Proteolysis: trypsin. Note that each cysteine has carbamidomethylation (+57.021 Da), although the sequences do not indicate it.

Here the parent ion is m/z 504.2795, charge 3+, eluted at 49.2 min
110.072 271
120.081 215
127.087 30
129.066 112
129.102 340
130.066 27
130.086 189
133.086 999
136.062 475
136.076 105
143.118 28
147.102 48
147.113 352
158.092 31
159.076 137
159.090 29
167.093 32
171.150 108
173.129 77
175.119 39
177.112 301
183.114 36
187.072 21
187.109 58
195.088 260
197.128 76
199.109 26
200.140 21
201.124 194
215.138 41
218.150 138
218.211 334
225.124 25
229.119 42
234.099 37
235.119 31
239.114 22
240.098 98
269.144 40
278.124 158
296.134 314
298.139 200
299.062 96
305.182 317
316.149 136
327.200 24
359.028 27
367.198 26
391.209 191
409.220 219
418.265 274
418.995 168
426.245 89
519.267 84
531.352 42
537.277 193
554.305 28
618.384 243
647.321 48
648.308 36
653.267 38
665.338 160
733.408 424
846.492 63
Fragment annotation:
147.113,y1 +K
218.150,y2 +A
305.182,y3 +S
418.265,y4 +I
531.352,y5 +I
618.384,y6 +S
733.408,y7 +D
846.492,y8 +L
195.088,b2 +GH
296.134,b3 +T
409.220,b4 +L
537.277,b5 +Q
269.144,b5^2
665.338,b6 +Q
129.102,y1-18
130.086,y1-17
200.140,y2-18
201.124,y2-17
278.124,b3-18
391.209,b4-18
519.267,b5-18
647.321,b6-18
648.308,b6-17
167.093,a2
159.076,internal SA
197.128,internal TL-18
215.138,internal TL
229.119,internal LD
239.114,internal HT
298.139,internal LDS-18
316.149,internal LDS
110.072,H immonium
Proposed sequence: GHTLQQLDSIISAK, firm
Modified residues: none
Calculated mass: 1509.8151 Da
Precursor error: +1.0 ppm
Matched intensity: 58%
Bond coverage: 12 of 13
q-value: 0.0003
Residues whose order the peaks leave open: G1-H2